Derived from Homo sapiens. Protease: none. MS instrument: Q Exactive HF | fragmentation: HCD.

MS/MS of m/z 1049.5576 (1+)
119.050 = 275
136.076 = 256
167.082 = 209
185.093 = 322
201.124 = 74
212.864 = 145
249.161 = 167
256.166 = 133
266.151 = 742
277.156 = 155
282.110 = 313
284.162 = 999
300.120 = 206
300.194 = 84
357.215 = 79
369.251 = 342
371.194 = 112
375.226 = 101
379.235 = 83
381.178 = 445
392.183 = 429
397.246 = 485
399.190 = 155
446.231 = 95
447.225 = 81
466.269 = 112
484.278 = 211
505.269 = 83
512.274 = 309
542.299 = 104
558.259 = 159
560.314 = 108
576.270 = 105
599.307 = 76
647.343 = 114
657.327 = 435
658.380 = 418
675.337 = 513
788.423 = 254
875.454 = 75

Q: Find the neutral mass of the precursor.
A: Mass (neutral) 1048.550 Da, computed as (m/z − 1.00728) × 1.

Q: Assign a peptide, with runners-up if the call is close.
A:
1) YLDPSVLSGV 0.99

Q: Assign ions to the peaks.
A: 375.226: y4, 658.380: y7, 277.156: b2, 392.183: b3, 576.270: b5, 675.337: b6, 788.423: b7, 875.454: b8, 357.215: y4-H2O, 558.259: b5-H2O, 657.327: b6-H2O, 249.161: a2, 647.343: a6, 266.151: int. PSV-H2O, 282.110: int. DPS-H2O, 284.162: int. PSV, 300.120: int. DPS, 300.194: int. SVL, 397.246: int. PSVL, 399.190: int. DPSV, 484.278: int. PSVLS, 136.076: imm Y

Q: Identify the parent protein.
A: ADP-ribosylation factor-like protein 6-interacting protein 1 (ARL6IP1, Q15041), residues 61 to 70.

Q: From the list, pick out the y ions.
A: y4 and y7.